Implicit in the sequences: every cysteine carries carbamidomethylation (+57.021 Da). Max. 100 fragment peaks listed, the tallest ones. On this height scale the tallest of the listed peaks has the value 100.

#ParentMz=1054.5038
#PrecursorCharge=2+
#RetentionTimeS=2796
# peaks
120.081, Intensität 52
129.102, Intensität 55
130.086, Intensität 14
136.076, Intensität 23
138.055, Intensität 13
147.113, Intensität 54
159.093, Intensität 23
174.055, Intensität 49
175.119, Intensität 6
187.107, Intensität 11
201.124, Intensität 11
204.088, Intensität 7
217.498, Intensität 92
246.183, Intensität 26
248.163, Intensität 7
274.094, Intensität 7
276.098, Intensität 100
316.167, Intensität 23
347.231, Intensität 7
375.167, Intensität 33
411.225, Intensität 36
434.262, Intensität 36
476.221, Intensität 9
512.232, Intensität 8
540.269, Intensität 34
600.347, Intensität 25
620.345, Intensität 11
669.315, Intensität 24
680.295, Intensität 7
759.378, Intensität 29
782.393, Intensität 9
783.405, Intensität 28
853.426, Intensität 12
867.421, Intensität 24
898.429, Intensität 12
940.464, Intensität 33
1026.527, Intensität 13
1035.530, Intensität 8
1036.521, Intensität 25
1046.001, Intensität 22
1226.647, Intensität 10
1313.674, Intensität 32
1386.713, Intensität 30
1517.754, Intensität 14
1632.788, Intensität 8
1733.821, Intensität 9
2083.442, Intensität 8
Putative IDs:
1) GW(+31.99)VTDGFSSLKDYWSTVK (0.90)
Modifications: dioxidation on W2; Elemental formula: C97H138N22O31; Monoisotopic mass: 2106.9898 Da; From protein: Apolipoprotein C-III (APOC3, P02656); Species: Homo sapiens; Measured neutral mass: 2106.993 Da; Order not shown by the fragments: G1-W2, G6-F7, S9-L10
Peak assignments:
120.081	imm(F)
129.102	y1-H2O
130.086	y1-NH3
136.076	imm(Y)
147.113	y1
159.093	imm(W)
201.124	internal-VT
246.183	y2
276.098	b2
347.231	y3
375.167	b3
434.262	y4
476.221	b4
620.345	y5
759.378	y13^2
783.405	y6
867.421	y15^2
898.429	y7
1026.527	y8
1046.001	prec-NH3^2
1226.647	y10
1313.674	y11
1517.754	y13
1632.788	y14
1733.821	y15

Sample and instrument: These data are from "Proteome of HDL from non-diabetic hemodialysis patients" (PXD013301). The sample originates from Homo sapiens. The study characterises the protein composition of HDL particles isolated from plasma of non-diabetic hemodialysis patients and compares it with HDL from healthy potential kidney donors. Label-free quantification identifies HDL proteins that are more or less abundant in hemodialysis patients. Conditions of this sample: material: HDL from plasma; clinical group: healthy control (potential kidney donor). The enzyme used for digestion was trypsin. Acquisition instrument: Q Exactive.